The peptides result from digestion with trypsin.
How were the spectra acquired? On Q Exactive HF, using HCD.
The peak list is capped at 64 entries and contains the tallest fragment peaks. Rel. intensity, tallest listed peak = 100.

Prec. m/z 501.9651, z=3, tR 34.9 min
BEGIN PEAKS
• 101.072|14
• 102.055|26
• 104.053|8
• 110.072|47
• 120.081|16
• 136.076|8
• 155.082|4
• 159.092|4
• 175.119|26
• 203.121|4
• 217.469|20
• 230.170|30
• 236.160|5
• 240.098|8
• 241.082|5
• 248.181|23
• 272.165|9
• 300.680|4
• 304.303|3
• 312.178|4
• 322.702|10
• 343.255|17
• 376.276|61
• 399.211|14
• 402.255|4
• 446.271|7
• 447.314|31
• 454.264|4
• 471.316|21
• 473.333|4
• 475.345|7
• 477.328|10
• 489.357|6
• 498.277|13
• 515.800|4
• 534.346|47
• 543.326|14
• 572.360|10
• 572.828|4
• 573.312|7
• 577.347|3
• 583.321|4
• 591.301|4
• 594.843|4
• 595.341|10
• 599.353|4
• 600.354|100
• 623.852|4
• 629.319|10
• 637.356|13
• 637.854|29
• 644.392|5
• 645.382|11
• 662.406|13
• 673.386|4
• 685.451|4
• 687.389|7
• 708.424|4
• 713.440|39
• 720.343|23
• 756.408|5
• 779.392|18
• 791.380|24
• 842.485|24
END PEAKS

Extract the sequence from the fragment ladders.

Neutral precursor mass: 1502.873 Da, from m/z 501.9651 at charge 3+.

Stepping through the y ions from the C-terminus, beginning from water plus a proton (19.018):
y1 376.276: +357.258 = K(+229.16)
y2 447.314: +71.038 = A
y3 534.346: +87.032 = S
y4 662.406: +128.060 = Q
Beyond the last y ion, up to the whole peptide (MH+): 841.47 = an unread stretch

Take a proton (1.007) as the start and read the b series from the N-terminus:
b1 343.255: +342.248 = L/I with the terminal +229.16
b2 471.316: +128.061 = Q
b3 600.354: +129.038 = E
b4 713.440: +113.086 = L/I
b5 842.485: +129.045 = E

Peptide match [TMT6plex]-IQELEQSAK[TMT6plex]; calc. mass 1502.871 Da. The mass differences alone cannot distinguish L from I.

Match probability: 99%
Fragment matches: Q immonium (101.072), E immonium (102.055), tag ion (230.170), y4-H2O^2 (322.702), b1 (343.255), y1 (376.276), y2 (447.314), b2 (471.316), y3 (534.346), a3 (572.360), b3 (600.354), y4-H2O (644.392), y4-NH3 (645.382), y4 (662.406), a4 (685.451), b4 (713.440), b5 (842.485)
Another precursor seems to contribute: [TMT6plex]-EMTEALGPGTIR [z=3] - y1 (175.119), y4 (446.271), y5 (543.326), b3 (591.301), b4 (720.343), b5 (791.380)